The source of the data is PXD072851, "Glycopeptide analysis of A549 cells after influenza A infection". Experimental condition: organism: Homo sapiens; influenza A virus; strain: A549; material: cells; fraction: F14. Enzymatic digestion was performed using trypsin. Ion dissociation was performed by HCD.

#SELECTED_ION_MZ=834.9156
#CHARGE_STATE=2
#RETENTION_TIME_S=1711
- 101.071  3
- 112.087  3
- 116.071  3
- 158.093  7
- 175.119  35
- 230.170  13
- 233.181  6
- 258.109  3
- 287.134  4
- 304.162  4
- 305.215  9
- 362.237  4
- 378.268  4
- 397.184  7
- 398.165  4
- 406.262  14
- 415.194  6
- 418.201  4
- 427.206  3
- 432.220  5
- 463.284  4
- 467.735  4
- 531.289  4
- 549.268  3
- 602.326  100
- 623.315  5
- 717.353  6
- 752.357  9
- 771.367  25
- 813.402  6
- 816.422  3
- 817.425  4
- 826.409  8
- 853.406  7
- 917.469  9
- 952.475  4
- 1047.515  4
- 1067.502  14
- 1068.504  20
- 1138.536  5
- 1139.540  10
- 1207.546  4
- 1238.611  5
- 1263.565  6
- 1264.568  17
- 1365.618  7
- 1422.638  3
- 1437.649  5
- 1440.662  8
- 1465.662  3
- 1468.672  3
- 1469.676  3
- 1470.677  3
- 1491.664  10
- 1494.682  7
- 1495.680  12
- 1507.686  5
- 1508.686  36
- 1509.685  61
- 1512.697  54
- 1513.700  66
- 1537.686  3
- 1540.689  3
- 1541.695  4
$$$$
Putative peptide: (tmtpro)-TGC(cam)ETVDAVQER (prob. 99%)
Mods: a TMTpro tag on the N-terminus and carbamidomethylation on C3 | Monoisotopic mass: 1667.8109 Da | Error: +3.4 ppm | Intensity explained: 37% | Bonds covered: 11 of 11 | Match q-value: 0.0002 | Measured neutral mass: 1667.817 Da | Order not fixed by the main ion series: none
Matched peaks: Imm-Q at 101.071, Imm-R-NH3 at 112.087, y1-NH3 at 158.093, y1 at 175.119, y2-NH3 at 287.134, y2 at 304.162, tag ion at 305.215, a1 at 378.268, b1 at 406.262, y3-NH3 at 415.194, y3 at 432.220, b2 at 463.284, y4 at 531.289, y5 at 602.326, b3 at 623.315, y6 at 717.353, b4 at 752.357, y7 at 816.422, b5 at 853.406, y8 at 917.469, b6 at 952.475, b7 at 1067.502, b8 at 1138.536, y11 at 1263.565